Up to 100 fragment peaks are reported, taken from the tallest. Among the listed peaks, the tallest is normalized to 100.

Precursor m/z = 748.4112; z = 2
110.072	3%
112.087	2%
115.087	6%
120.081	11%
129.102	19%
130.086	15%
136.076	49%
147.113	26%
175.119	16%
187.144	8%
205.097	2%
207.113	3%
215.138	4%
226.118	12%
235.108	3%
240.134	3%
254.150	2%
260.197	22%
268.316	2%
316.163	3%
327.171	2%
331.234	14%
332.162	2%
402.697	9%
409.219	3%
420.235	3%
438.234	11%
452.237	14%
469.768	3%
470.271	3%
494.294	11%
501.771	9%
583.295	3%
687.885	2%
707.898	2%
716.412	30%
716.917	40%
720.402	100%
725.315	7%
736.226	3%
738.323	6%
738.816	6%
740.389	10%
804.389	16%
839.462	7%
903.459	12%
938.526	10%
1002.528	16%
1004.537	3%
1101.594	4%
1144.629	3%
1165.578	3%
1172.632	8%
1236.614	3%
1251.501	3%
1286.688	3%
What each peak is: y1 +K = 147.113, y2 +L = 260.197, y3 +A = 331.234, y4 +Y = 494.294, b7 = 804.389, b7++ = 402.697, b8 +V = 903.459, b8++ = 452.237, b9 +V = 1002.528, b9++ = 501.771, b10 +Y = 1165.578, b10++ = 583.295, b11 +A = 1236.614, y1-H2O = 129.102, y1-NH3 = 130.086, Y immonium = 136.076
Possible identities:
1. KTVTAMD(cam)VVYALK, probability 35%
2. KTVTAM(cam)DVVYALK, probability 30%
Localization is not certain.

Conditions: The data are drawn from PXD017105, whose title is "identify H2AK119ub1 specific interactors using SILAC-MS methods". Species of origin: Homo sapiens. Enzyme: trypsin. Recorded with HCD fragmentation (instrument: Q Exactive).